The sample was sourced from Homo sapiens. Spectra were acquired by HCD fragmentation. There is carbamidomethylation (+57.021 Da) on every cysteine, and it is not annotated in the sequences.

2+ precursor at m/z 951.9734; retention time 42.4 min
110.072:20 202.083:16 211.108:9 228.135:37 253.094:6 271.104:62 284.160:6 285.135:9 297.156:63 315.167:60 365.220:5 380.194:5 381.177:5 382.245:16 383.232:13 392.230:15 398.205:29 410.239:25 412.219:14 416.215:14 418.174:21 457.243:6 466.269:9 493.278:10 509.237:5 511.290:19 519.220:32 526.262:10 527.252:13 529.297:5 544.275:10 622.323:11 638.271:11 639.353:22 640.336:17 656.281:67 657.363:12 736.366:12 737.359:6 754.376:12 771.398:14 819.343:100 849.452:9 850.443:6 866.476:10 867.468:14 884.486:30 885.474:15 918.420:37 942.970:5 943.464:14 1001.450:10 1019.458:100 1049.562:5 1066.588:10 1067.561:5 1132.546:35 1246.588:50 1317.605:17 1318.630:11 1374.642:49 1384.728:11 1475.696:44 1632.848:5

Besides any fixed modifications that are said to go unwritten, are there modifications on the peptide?
No, there is none to report.

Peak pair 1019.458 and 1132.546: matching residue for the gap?
The spacing of 113.088 matches leucine or isoleucine (L/I), whose residue mass is 113.084.

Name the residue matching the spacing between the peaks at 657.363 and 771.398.
Gap: 114.035 | Match: asparagine (N) | Residue mass: 114.043

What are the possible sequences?
#1 INSLTGANITVYHTFHD (high, 99%)

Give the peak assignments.
110.072 → imm H
202.083 → int(NS)
211.108 → b2-17
228.135 → b2
253.094 → y2-18
271.104 → y2
285.135 → int(FH)
297.156 → b3-18
315.167 → b3
410.239 → b4-18
416.215 → int(NSLT)
418.174 → y3
511.290 → b5-18
519.220 → y4
529.297 → b5
638.271 → y5-18
639.353 → b7-18
640.336 → b7-17
656.281 → y5
657.363 → b7
754.376 → b8-17
771.398 → b8
819.343 → y6
866.476 → b9-18
867.468 → b9-17
884.486 → b9
918.420 → y7
942.970 → parent-18(2+)
943.464 → parent-17(2+)
1001.450 → y8-18
1019.458 → y8
1066.588 → b11-18
1067.561 → b11-17
1132.546 → y9
1246.588 → y10
1374.642 → y12
1384.728 → b13
1475.696 → y13
1632.848 → b15

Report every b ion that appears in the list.
b2, b3, b5, b7, b8, b9, b13 and b15.

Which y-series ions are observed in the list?
y2, y3, y4, y5, y6, y7, y8, y9, y10, y12 and y13.